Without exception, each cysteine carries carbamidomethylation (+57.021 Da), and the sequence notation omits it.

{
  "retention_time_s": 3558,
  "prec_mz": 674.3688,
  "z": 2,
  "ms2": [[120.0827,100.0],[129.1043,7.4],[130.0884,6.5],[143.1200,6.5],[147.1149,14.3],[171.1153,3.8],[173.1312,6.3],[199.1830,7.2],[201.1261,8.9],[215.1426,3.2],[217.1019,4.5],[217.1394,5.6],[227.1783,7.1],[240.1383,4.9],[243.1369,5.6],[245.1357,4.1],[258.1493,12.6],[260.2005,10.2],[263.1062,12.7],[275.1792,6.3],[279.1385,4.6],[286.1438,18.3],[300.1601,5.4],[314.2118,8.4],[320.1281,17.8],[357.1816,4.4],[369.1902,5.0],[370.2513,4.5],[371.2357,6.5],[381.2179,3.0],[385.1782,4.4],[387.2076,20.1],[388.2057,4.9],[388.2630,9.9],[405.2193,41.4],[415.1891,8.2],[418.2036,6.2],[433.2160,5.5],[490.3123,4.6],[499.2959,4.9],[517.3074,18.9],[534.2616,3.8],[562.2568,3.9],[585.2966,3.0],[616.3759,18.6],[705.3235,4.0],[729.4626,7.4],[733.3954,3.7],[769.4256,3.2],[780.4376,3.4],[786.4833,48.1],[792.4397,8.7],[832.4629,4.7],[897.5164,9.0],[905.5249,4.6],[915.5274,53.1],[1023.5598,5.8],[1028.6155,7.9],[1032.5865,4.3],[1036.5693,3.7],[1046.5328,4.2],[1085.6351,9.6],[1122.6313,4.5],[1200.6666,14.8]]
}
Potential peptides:
1. FN(+0.98)GIEGLVEQLK - 99%
Calculated monoisotopic mass: 1346.7082 Da; Precursor error: +11.0 ppm; Matched intensity: 73%; Bond coverage: 11 of 11; Neutral mass: 1346.723 Da; Residues whose order the peaks leave open: none
Peak labels: imm. F = 120.0827, y1-H2O = 129.1043, y1-NH3 = 130.0884, internal GI-CO = 143.1200, y1 = 147.1149, internal GI = 171.1153, internal IE-CO = 215.1426, internal IE = 243.1369, y2 = 260.2005, b2 = 263.1062, internal N(+0.98)GI = 286.1438, internal GIE = 300.1601, b3 = 320.1281, internal VEQ = 357.1816, y3-H2O = 370.2513, y3-NH3 = 371.2357, y3 = 388.2630, a4 = 405.2193, internal N(+0.98)GIE = 415.1891, b4 = 433.2160, y4-H2O = 499.2959, y4 = 517.3074, a5 = 534.2616, b5 = 562.2568, y5 = 616.3759, y6 = 729.4626, y7 = 786.4833, y8-H2O = 897.5164, y8 = 915.5274, y9 = 1028.6155, y10 = 1085.6351, y11 = 1200.6666

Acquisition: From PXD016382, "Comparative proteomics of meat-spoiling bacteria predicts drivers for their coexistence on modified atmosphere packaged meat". Sample conditions: material: bacterial cells; medium: meat simulation medium; time: exponential growth phase. Digested with trypsin. Setup: Q Exactive HF-X, HCD.